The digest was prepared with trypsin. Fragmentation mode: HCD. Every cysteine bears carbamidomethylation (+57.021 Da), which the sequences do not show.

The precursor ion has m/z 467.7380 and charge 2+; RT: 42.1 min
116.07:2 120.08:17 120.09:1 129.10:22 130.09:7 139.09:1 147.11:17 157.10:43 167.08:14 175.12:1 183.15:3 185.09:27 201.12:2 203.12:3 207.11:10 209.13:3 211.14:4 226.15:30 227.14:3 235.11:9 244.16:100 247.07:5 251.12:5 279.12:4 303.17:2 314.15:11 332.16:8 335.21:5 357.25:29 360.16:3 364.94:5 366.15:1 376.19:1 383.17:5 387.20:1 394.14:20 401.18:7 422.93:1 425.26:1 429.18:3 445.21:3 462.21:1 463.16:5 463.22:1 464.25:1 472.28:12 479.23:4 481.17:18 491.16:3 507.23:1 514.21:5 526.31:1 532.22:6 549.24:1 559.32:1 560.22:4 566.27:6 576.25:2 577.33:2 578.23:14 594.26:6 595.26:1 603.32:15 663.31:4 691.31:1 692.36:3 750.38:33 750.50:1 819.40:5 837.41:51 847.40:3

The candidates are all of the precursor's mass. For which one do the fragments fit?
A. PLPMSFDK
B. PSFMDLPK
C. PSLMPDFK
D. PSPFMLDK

B, sequence PSFMDLPK. The counts of b and y ions that match are 4 for A, 11 for B, 4 for C and 4 for D.

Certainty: high
Annotated peaks:
mz,ion
120.08,imm(F)
129.10,y1-H2O
130.09,y1-NH3
147.11,y1
157.10,a2
167.08,b2-H2O
183.15,int LP-CO
185.09,b2
207.11,int SF-CO
211.14,int LP
226.15,y2-H2O
227.14,y2-NH3
235.11,int SF
244.16,y2
247.07,int MD
251.12,int FM-CO
279.12,int FM
314.15,b3-H2O
332.16,b3
357.25,y3
360.16,int MDL
366.15,int SFM
394.14,int FMD
472.28,y4
481.17,int SFMD
507.23,int FMDL
560.22,b5-H2O
578.23,b5
603.32,y5
663.31,a6
691.31,b6
750.38,y6
819.40,y7-H2O
837.41,y7